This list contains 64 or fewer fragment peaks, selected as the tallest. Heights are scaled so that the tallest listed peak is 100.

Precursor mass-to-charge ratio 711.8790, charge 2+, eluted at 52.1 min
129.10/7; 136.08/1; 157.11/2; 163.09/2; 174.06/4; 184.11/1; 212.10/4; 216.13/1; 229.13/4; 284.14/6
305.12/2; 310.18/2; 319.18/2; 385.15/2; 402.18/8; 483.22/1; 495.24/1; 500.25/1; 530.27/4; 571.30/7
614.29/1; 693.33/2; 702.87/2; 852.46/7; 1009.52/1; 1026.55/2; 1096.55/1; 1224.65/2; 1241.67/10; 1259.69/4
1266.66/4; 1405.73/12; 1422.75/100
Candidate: RWLDRLGESKY - 0.99
Mods: none
Elemental formula: C64H99N19O18
Theoretical neutral mass: 1421.7415 Da
Error: +1.3 ppm
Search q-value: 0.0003
Observed mass: 1421.743 Da
Residues whose order the peaks leave open: W2-D4, R5-E8
Ion assignments:
129.10/7 <unknown>; 136.08/1 <imm(Y)>; 157.11/2 <unknown>; 163.09/2 <unknown>; 174.06/4 <unknown>; 184.11/1 <unknown>; 212.10/4 <unknown>; 216.13/1 <unknown>; 229.13/4 <unknown>; 284.14/6 <unknown>
305.12/2 <unknown>; 310.18/2 <y2>; 319.18/2 <unknown>; 385.15/2 <unknown>; 402.18/8 <unknown>; 483.22/1 <unknown>; 495.24/1 <unknown>; 500.25/1 <unknown>; 530.27/4 <unknown>; 571.30/7 <b4>
614.29/1 <unknown>; 693.33/2 <unknown>; 702.87/2 <prec-18^2+>; 852.46/7 <y7>; 1009.52/1 <b8-17>; 1026.55/2 <b8>; 1096.55/1 <b9-17>; 1224.65/2 <b10-17>; 1241.67/10 <b10>; 1259.69/4 <unknown>
1266.66/4 <y10>; 1405.73/12 <unknown>; 1422.75/100 <prec>

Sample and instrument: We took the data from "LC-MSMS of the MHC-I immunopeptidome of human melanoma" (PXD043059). The sample was sourced from Homo sapiens. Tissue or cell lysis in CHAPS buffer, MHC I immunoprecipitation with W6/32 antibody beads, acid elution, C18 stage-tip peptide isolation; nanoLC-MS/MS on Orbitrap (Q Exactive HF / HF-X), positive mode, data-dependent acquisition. Sample details: extract: MHC class I immunoprecipitated peptides. No protease was used to prepare these peptides.